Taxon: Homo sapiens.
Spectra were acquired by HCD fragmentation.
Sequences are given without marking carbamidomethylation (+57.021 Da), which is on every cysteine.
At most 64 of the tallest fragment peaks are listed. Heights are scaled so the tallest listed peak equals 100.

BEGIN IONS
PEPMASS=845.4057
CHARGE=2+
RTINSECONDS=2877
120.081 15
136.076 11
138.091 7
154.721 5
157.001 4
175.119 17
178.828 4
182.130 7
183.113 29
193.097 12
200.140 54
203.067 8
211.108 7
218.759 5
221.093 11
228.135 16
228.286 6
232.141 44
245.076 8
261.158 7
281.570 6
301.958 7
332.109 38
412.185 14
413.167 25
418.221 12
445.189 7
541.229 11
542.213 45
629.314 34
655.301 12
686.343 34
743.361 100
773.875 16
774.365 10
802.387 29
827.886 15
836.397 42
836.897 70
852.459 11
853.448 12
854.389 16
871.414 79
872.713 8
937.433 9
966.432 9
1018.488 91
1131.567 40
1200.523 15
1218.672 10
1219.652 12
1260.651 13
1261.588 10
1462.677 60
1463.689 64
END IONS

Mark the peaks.
imm F 120.081
y1+ 175.119
a2+ 200.140
internal SD 203.067
b2-NH3+ 211.108
b2+ 228.135
y2+ 232.141
internal DE 245.076
internal LF 261.158
internal SDE 332.109
b4-H2O+ 412.185
b4-NH3+ 413.167
y3+ 418.221
b5-H2O+ 541.229
b5-NH3+ 542.213
y5+ 629.314
b6-NH3+ 655.301
y6+ 686.343
y7+ 743.361
prec-H2O++ 836.397
prec-NH3++ 836.897
y8-NH3+ 854.389
y8+ 871.414
y9+ 1018.488
y10+ 1131.567
y13+ 1462.677
y13+ isotope 1463.689

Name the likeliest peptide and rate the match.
{"QVSDELFQGGPNWGR": "99%"}

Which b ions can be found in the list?
b2.